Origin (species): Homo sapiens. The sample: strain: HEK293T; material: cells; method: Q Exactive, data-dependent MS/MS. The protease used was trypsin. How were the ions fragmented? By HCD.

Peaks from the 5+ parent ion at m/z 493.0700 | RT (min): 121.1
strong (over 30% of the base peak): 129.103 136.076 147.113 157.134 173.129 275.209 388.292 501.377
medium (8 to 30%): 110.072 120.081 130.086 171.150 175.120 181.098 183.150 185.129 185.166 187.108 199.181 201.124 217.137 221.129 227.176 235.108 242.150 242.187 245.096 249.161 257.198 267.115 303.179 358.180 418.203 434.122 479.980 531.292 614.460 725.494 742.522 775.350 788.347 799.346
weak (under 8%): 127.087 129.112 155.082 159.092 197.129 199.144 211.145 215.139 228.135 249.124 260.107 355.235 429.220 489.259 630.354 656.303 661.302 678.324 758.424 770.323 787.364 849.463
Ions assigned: 147.113 -> y1 +K | 275.209 -> y2 +K | 388.292 -> y3 +I | 501.377 -> y4 +L | 614.460 -> y5 +L | 742.522 -> y6 +Q | 245.096 -> b2 +M(ox)P | 358.180 -> b3 +L | 429.220 -> b4 +A | 129.103 -> y1-H2O | 130.086 -> y1-NH3 | 257.198 -> y2-H2O | 725.494 -> y6-NH3 | 181.098 -> b2-CH4SO | 355.235 -> int. QLL | 110.072 -> imm H
First choice: M(ox)PLATSTDHGHNLQTVQLLIKK (0.90)
Monoisotopic mass: 2460.3159 Da
Error: -0.9 ppm
Protein match: Spectrin beta chain, non-erythrocytic 1 (SPTBN1, Q01082)
Position in protein: 1505-1526
Species: Homo sapiens
Measured neutral mass: 2460.314 Da
Stretches of unproven order: M1-P2, T5-V16